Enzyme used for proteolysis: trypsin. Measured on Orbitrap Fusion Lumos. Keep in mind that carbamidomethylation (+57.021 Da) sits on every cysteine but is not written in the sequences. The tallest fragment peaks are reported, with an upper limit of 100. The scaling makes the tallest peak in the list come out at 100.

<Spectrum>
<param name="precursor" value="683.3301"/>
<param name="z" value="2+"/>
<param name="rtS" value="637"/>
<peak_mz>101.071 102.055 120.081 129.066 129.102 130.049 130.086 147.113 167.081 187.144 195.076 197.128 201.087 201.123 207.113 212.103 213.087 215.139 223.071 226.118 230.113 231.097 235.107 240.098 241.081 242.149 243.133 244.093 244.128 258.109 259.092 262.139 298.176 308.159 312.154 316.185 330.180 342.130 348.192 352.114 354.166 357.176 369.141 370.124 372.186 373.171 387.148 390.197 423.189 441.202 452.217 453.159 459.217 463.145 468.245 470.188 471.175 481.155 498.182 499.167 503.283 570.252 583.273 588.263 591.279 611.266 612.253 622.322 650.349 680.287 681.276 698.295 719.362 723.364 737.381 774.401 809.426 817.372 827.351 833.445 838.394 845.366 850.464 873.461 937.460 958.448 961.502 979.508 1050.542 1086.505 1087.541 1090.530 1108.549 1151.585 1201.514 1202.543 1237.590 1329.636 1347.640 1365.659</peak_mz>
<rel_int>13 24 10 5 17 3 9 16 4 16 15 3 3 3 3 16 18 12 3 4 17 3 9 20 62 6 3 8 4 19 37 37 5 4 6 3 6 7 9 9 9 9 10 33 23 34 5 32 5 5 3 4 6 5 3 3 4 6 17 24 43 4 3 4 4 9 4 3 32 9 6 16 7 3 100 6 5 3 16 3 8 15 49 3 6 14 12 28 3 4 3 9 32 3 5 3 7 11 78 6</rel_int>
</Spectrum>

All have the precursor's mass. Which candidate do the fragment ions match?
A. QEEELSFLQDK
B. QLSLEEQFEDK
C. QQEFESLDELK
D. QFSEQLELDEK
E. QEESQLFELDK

QEEELSFLQDK, listed as A. Match counts for b and y ions: 12 for A, 4 for B, 2 for C, 3 for D and 7 for E.

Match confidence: 99%
Peak identities: 737.38: y_6; 241.08: b_2-NH3; 850.46: y_7; 503.28: y_4; 262.14: y_2; 259.09: int. EE; 373.17: y_3-NH3; 370.12: b_3-NH3; 1108.55: y_9; 650.35: y_5; 390.20: y_3; 979.51: y_8; 499.17: b_4-NH3; 102.06: imm E; 372.19: y_3-H2O; 240.10: b_2-H2O; 258.11: b_2; 230.11: a_2; 129.10: y_1-H2O; 498.18: b_4-H2O; 147.11: y_1; 698.30: b_6-H2O; 845.37: b_7-H2O; 958.45: b_8-H2O; 101.07: a_1; 215.14: int. EL-CO; 961.50: y_8-H2O; 120.08: imm F; 369.14: b_3-H2O; 611.27: b_5-H2O; 348.19: int. LSF; 235.11: int. SF; 357.18: int. LQD; 130.09: y_1-NH3; 1090.53: y_9-H2O; 244.09: int. QD; 1237.59: y_10; 1365.66: p; 242.15: int. LQ; 330.18: int. LSF-H2O; 387.15: b_3; 612.25: b_5-NH3; 244.13: y_2-H2O; 1086.51: b_9-H2O; 201.12: int. LS; 833.45: y_7-NH3; 243.13: int. EL; 207.11: int. SF-CO; 231.10: int. EE-CO